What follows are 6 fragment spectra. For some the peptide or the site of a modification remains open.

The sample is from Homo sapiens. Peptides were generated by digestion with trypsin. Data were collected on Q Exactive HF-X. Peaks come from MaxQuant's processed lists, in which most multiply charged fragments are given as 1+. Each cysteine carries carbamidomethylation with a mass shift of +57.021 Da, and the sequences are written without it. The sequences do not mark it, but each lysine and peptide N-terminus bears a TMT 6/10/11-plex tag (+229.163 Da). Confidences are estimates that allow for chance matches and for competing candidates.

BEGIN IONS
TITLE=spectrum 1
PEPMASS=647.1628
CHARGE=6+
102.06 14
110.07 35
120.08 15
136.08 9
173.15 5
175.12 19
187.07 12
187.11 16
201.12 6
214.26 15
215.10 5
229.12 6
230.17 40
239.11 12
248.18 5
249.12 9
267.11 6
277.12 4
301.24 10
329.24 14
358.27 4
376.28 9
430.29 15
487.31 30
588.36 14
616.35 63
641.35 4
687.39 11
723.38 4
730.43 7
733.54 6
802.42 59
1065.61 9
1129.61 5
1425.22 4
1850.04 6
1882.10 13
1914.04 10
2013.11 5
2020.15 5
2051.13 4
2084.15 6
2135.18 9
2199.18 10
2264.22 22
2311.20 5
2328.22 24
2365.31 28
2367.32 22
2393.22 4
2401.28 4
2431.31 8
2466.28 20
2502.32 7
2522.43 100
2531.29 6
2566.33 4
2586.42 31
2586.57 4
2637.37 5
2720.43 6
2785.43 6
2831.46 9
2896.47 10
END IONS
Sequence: VTGEADVEFATHEDAVAAM[+15.9949]SKDKANM[+15.9949]QHR (90%)
Backbone bonds with an ion: 8 of 28 | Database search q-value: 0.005 | Neutral mass: 3876.933 Da
Ion assignments: imm(E) = 102.06 | imm(H) = 110.07 | imm(F) = 120.08 | y1 = 175.12 | cleaved tag = 230.17 | a1 = 301.24 | b1 = 329.24 | b2 = 430.29 | b3 = 487.31 | a4 = 588.36 | b4 = 616.35 | b5 = 687.39 | b6 = 802.42 | y7-CH4SO = 1065.61 | y7 = 1129.61 | y13-CH4SO = 1914.04 | y14-CH4SO = 2013.11 | y15-CH4SO = 2084.15 | y16-CH4SO = 2199.18 | y17-CH4SO = 2328.22 | y19-CH4SO = 2566.33 | y20-CH4SO = 2637.37

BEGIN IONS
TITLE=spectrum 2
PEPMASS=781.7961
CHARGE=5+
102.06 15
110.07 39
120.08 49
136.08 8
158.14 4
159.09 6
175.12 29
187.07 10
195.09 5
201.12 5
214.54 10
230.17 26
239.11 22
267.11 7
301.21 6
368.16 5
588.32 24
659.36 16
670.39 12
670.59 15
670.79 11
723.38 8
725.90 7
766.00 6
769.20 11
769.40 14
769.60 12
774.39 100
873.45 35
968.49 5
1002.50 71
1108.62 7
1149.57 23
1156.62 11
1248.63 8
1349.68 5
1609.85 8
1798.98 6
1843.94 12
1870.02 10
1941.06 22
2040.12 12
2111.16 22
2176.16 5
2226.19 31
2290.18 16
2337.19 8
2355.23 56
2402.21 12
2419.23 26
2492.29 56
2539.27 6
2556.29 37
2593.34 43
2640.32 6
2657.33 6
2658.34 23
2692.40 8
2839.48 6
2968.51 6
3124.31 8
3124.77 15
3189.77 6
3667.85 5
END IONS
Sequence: ATGEADVEFVTHEDAVAAM[+15.9949]SKDKNNMQHR (85%); alternatively ATGEADVEFVTHEDAVAAMSKDKNNM[+15.9949]QHR (5%)
Backbone bonds with an ion: 13 of 28 | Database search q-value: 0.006 | Neutral mass: 3903.944 Da
Ion assignments (best match): imm(E) = 102.06 | imm(H) = 110.07 | imm(F) = 120.08 | y1 = 175.12 | int. GE = 187.07 | int. VT = 201.12 | cleaved tag = 230.17 | int. TH = 239.11 | int. HE = 267.11 | b1 = 301.21 | int. THE = 368.16 | b4 = 588.32 | b5 = 659.36 | b6 = 774.39 | b7 = 873.45 | b8 = 1002.50 | b9 = 1149.57 | y7 = 1156.62 | b10 = 1248.63 | b11 = 1349.68 | y11-CH4SO = 1798.98 | y12-CH4SO = 1870.02 | y13-CH4SO = 1941.06 | y14-CH4SO = 2040.12 | y15-CH4SO = 2111.16 | y16-CH4SO = 2226.19 | y16 = 2290.18 | y17-CH4SO = 2355.23 | y17-NH3 = 2402.21 | y17 = 2419.23 | y18-CH4SO = 2492.29 | y18-NH3 = 2539.27 | y18 = 2556.29 | y19-CH4SO = 2593.34 | y19-NH3 = 2640.32 | y19 = 2657.33 | y20-CH4SO = 2692.40 | y21-CH4SO = 2839.48 | y22-CH4SO = 2968.51

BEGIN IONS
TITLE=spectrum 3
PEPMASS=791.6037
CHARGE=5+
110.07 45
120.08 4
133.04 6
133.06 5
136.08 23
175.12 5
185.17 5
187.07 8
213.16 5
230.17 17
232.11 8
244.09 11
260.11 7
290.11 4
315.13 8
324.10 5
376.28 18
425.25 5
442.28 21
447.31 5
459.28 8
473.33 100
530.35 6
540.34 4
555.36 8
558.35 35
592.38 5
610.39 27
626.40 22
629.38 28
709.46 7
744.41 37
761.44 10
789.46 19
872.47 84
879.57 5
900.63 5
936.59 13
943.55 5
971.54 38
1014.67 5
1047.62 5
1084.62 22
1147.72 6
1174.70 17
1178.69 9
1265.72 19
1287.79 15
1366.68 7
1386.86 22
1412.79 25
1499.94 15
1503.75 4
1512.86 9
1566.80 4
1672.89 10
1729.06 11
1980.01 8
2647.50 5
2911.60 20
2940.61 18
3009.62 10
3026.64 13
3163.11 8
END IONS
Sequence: M[+15.9949]MVDKDGDVTVTNDGATILSMMDVDHQIAK (35%); alternatively MM[+15.9949]VDKDGDVTVTNDGATILSMMDVDHQIAK (25%)
Neutral mass: 3952.982 Da
Ion assignments (best match): imm(H) = 110.07 | cleaved tag = 230.17 | y1 = 376.28 | y2 = 447.31 | b8 = 1366.68 | y11 = 1503.75 | b10 = 1566.80

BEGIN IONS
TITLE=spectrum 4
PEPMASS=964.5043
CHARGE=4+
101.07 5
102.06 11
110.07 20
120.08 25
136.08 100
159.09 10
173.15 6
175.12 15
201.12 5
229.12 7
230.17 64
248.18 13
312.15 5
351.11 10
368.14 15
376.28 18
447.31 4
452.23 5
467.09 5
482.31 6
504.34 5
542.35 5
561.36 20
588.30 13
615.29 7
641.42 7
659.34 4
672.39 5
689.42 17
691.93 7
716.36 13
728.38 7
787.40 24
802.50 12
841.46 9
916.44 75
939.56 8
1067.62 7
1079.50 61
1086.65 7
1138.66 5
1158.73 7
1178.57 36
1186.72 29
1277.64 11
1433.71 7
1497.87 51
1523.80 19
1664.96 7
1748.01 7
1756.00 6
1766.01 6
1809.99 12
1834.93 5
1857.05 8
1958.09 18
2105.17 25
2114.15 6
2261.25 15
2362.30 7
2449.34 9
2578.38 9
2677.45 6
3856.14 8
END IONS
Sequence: WGDAGAEYVVESTGVFTTMEKAGAHLQGGAK (99%)
Backbone bonds with an ion: 24 of 30 | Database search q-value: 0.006 | Neutral mass: 3853.988 Da
Ion assignments: imm(Q) = 101.07 | imm(E) = 102.06 | imm(H) = 110.07 | imm(F) = 120.08 | imm(Y) = 136.08 | imm(W) = 159.09 | int. VE-CO = 201.12 | int. VE = 229.12 | cleaved tag = 230.17 | y1 = 376.28 | y2 = 447.31 | y3 = 504.34 | y4 = 561.36 | b3 = 588.30 | b4 = 659.34 | y5-NH3 = 672.39 | y5 = 689.42 | b5 = 716.36 | b6 = 787.40 | y6 = 802.50 | b7 = 916.44 | y7 = 939.56 | y9 = 1067.62 | b8 = 1079.50 | y10 = 1138.66 | b9 = 1178.57 | b10 = 1277.64 | y13 = 1756.00 | y14 = 1857.05 | y15 = 1958.09 | y16 = 2105.17 | y18 = 2261.25 | y19 = 2362.30 | y20 = 2449.34 | y21 = 2578.38 | y22 = 2677.45

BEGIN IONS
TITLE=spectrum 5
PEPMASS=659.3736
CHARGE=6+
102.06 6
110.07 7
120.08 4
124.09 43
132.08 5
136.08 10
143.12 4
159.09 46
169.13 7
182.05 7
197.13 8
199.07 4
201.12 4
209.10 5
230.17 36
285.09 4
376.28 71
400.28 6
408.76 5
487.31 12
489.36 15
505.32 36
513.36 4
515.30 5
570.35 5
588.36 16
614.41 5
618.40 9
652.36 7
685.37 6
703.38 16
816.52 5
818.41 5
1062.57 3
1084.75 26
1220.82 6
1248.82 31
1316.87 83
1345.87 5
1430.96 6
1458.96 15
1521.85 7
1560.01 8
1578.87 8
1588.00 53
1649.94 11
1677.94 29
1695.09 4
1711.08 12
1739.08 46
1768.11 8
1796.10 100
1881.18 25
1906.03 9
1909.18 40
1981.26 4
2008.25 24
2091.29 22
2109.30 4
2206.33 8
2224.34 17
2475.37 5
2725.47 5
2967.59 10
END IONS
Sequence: SVVLMSHLGRPDGVPMPDKYSLEPVAVELK (90%)
Backbone bonds with an ion: 10 of 29 | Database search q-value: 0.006 | Neutral mass: 3950.198 Da
Ion assignments: imm(E) = 102.06 | imm(H) = 110.07 | imm(Y) = 136.08 | cleaved tag = 230.17 | y1 = 376.28 | y2 = 489.36 | y3 = 618.40 | b12 = 1521.85 | b13 = 1578.87 | a14 = 1649.94 | b14 = 1677.94 | b16 = 1906.03 | b19 = 2475.37 | b21 = 2725.47 | b23 = 2967.59

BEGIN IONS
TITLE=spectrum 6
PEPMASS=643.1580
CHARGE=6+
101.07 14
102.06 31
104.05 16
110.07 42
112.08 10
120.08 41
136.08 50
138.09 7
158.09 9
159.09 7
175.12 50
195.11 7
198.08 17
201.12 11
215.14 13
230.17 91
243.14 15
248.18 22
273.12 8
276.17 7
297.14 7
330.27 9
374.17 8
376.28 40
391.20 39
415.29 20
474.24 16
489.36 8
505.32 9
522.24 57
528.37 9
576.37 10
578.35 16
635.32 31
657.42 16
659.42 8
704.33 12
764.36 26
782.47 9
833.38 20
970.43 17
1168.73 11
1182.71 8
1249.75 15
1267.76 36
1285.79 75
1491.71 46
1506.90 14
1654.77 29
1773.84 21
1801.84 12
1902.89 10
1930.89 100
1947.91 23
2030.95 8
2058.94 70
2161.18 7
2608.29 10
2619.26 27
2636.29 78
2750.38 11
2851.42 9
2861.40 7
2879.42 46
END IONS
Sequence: EDTEEHHLRDYFEQYGKIEVIEIMTDR (99%)
Backbone bonds with an ion: 15 of 26 | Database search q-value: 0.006 | Neutral mass: 3852.904 Da
Ion assignments: imm(Q) = 101.07 | imm(E) = 102.06 | imm(M) = 104.05 | imm(H) = 110.07 | imm(F) = 120.08 | imm(Y) = 136.08 | y1-NH3 = 158.09 | y1 = 175.12 | int. IE-CO = 215.14 | cleaved tag = 230.17 | int. IE = 243.14 | y2-NH3 = 273.12 | y3-NH3 = 374.17 | y3 = 391.20 | int. GK = 415.29 | b2 = 474.24 | y4 = 522.24 | int. GKI = 528.37 | int. YGK = 578.35 | y5 = 635.32 | int. GKIE = 657.42 | b4 = 704.33 | y6 = 764.36 | b5 = 833.38 | b6 = 970.43 | b10 = 1491.71 | b11 = 1654.77 | a12 = 1773.84 | b12 = 1801.84 | a13 = 1902.89 | b13 = 1930.89 | a14 = 2030.95 | b14 = 2058.94 | a17 = 2608.29 | b17-NH3 = 2619.26 | b17 = 2636.29 | b19-NH3 = 2861.40